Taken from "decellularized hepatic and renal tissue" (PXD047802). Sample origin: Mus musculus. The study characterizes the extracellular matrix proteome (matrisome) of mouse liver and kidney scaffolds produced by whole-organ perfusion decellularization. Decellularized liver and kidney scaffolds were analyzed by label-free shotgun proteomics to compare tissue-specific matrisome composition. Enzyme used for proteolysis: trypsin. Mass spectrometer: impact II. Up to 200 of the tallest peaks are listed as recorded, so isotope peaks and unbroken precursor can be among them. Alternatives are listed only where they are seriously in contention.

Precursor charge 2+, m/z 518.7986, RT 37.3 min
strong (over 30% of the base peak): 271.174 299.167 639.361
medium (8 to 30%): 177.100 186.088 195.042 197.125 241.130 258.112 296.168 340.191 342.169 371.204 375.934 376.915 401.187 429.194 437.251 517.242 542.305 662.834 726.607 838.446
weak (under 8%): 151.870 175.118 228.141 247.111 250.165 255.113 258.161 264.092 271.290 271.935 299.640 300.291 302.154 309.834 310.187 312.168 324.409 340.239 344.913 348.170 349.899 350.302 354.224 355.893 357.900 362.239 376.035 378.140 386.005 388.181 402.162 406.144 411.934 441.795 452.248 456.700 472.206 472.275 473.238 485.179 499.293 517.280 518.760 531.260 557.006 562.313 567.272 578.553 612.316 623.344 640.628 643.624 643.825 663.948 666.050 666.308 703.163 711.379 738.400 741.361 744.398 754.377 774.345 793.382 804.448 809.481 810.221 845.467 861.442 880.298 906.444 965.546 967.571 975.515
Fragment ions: 175.118 = y1 | 186.088 = b3 | 271.174 = a4 | 299.167 = b4 | 542.305 = y6 | 639.361 = y7 | 965.546 = y11
Potential peptides:
* AGGLVPGGPGVR 0.99
Theoretical neutral mass: 1035.5825 Da
Mass error: +0.1 ppm
Explained intensity: 30%
Cleavages seen: 6 of 11
Precursor neutral mass: 1035.583 Da